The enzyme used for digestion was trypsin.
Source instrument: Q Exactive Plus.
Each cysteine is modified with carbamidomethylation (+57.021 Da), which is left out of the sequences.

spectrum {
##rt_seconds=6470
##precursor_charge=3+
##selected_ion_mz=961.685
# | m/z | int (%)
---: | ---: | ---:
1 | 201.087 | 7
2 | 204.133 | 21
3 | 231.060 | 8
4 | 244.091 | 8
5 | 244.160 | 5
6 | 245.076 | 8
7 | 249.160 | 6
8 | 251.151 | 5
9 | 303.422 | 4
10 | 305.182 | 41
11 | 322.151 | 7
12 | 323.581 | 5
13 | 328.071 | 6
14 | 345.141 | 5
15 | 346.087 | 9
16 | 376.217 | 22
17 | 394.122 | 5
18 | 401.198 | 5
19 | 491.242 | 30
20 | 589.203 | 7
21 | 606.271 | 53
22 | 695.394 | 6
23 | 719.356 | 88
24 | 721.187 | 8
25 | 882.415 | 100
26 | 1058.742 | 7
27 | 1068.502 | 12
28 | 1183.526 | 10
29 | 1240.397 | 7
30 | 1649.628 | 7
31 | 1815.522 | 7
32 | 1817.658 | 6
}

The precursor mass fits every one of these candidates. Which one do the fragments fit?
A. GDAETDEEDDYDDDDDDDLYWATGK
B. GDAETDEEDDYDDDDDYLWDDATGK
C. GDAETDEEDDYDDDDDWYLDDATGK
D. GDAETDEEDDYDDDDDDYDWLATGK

Best fit: C

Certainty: 0.99
Peak assignments: 204.133 (y2); 305.182 (y3); 376.217 (y4); 491.242 (y5); 606.271 (y6); 719.356 (y7); 882.415 (y8); 1068.502 (y9); 1183.526 (y10); 244.091 (b3); 589.203 (b6); 1240.397 (b11); 1815.522 (b16); 201.087 (internal-AE); 231.060 (internal-DD); 245.076 (internal-DE); 345.141 (internal-DATG); 346.087 (internal-DDD); 394.122 (internal-DDY)